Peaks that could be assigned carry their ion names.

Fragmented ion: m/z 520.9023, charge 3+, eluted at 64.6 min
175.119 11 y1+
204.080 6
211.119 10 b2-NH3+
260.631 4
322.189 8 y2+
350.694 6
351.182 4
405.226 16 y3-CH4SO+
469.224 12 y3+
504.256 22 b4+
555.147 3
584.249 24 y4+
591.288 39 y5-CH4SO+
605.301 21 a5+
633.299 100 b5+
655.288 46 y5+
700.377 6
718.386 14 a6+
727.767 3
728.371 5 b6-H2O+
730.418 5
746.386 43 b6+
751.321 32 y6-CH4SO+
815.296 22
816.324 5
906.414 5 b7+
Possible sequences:
* ARFEELC[Carbamidomethyl]ADM[Oxidation]FR, 0.99
Modifications: carbamidomethylation on C7 and oxidation on M10 | Elemental formula: C66H101N19O21S2 | Mass error: -0.6 ppm | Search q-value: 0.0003 | Source protein: HSP70-12 (RvY_12994-1, A0A1D1VNM2) | Protein's organism: Ramazzottius varieornatus | Neutral mass: 1559.685 Da | Order not fixed by the main ion series: A1-E4

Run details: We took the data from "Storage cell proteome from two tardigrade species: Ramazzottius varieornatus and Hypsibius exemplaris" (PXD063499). Species in the dataset: Ramazzottius varieornatus and Hypsibius exemplaris. Sample details: material: storage cells; treatment: starved 48 h. Digested with trypsin. The peptide ions were fragmented by HCD; the mass spectrometer was Orbitrap Exploris 480.